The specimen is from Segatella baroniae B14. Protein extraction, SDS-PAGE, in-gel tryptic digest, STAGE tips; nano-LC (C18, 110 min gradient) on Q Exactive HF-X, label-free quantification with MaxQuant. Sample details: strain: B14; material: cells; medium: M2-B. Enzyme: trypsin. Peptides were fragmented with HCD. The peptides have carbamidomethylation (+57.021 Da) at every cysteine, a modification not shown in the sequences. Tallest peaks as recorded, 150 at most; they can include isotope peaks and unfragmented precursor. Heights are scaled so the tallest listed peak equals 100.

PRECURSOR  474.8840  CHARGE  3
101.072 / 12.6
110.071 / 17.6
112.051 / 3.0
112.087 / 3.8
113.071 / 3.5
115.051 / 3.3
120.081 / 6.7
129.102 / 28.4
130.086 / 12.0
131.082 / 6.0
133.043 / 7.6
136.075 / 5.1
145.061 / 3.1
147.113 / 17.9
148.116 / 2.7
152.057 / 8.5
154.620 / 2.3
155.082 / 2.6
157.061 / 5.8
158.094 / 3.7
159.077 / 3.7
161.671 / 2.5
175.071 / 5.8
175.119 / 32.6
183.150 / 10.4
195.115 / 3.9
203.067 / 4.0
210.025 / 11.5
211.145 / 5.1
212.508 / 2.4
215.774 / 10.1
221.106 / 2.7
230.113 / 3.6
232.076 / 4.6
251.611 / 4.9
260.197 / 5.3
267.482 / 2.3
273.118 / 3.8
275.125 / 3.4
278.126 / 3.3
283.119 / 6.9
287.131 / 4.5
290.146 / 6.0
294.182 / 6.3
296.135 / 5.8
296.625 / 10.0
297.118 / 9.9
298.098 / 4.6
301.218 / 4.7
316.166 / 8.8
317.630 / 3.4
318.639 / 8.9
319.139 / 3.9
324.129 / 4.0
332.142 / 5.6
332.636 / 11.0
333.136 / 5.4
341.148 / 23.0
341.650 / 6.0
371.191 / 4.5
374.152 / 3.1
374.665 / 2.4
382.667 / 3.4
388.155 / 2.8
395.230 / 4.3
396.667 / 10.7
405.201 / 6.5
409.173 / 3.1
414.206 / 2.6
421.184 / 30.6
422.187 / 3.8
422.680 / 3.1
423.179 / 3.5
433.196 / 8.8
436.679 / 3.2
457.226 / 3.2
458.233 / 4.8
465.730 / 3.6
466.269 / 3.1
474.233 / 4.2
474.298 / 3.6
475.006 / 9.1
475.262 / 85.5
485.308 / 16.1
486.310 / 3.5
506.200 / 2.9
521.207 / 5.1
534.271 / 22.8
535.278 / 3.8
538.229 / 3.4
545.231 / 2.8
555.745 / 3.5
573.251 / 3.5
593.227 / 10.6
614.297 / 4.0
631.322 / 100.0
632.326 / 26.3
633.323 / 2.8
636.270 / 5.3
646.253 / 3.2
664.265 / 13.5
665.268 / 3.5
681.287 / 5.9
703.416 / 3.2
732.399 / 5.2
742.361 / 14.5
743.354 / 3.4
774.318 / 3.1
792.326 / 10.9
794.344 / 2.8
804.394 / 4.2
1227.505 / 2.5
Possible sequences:
#1 TGHHCAQPLMDR (0.99)
PTMs: only the fixed ones
Theoretical neutral mass: 1421.6292 Da
Mass error: +0.7 ppm
Intensity explained: 50%
Bonds covered: 10 of 11
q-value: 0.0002
Organism: Segatella baroniae
Observed mass: 1421.630 Da
Order taken from the database: T1-G2
Explained peaks: y5 at 631.322 | y1 at 175.119 | y3 at 421.184 | y5 M+1 at 632.326 | y4 at 534.271 | imm(H) at 110.071 | y6-17 at 742.361 | b6 at 664.265 | imm(Q) at 101.072 | b6(2+) at 332.636 | b7 at 792.326 | b7(2+) at 396.667 | b5 at 593.227 | internal-PL-28 at 183.150 | b5(2+) at 297.118 | y5(2+) at 316.166 | b4 at 433.196 | imm(C(cam)) at 133.043 | a4 at 405.201 | y2 at 290.146 | a2 at 131.082 | b3 at 296.135 | b6(2+) M+1 at 333.136 | a6 at 636.270 | internal-PL at 211.145 | internal-HC at 298.098 | internal-CA at 232.076 | y6-18(2+) at 371.191 | y5-17 at 614.297 | y4 M+1 at 535.278 | y3 M+1 at 422.187 | y2-17 at 273.118 | imm(R-17) at 112.087 | b2 at 159.077 | y1-17 at 158.094 | b6 M+1 at 665.268 | y9-17(2+) at 555.745 | internal-HH at 275.125 | b3-18 at 278.126 | b8-17(2+) at 436.679 | b6-18 at 646.253 | b7-18 at 774.318 | b7-17(2+) at 388.155